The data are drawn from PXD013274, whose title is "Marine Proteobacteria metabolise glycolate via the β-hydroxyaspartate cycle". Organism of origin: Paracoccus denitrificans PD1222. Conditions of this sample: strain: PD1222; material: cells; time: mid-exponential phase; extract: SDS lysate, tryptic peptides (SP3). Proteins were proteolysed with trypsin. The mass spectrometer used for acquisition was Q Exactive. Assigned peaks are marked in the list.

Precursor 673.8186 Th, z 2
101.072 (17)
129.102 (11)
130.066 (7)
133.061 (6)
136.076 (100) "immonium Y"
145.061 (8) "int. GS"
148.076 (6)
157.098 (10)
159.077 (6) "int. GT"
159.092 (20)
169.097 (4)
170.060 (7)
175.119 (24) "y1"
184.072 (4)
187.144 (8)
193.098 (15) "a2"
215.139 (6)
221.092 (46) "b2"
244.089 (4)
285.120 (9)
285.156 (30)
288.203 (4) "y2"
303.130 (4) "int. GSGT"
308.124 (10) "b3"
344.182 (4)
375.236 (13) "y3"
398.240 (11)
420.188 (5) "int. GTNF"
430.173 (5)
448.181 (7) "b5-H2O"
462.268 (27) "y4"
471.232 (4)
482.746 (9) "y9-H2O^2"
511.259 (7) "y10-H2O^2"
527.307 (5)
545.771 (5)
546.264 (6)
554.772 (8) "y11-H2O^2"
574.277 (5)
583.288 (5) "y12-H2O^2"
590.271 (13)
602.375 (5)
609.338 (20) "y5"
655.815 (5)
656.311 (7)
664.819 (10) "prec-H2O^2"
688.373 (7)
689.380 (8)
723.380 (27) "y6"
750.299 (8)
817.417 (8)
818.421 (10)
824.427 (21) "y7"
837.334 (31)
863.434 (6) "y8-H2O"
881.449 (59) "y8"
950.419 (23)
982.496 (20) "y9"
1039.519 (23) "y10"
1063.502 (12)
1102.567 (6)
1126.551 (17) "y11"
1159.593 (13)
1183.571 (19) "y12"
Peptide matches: {"YGSGTGTNFSSLR": "99%"}
Mods: none
Precursor error: -2.7 ppm
Intensity explained: 60%
Bonds covered: 12 of 12
Source protein: Vitamin B12-dependent ribonucleotide reductase (Pden_1384, A1B1U1)
Location: 227-239
Protein's organism: Paracoccus denitrificans
Residues the ladder does not order: none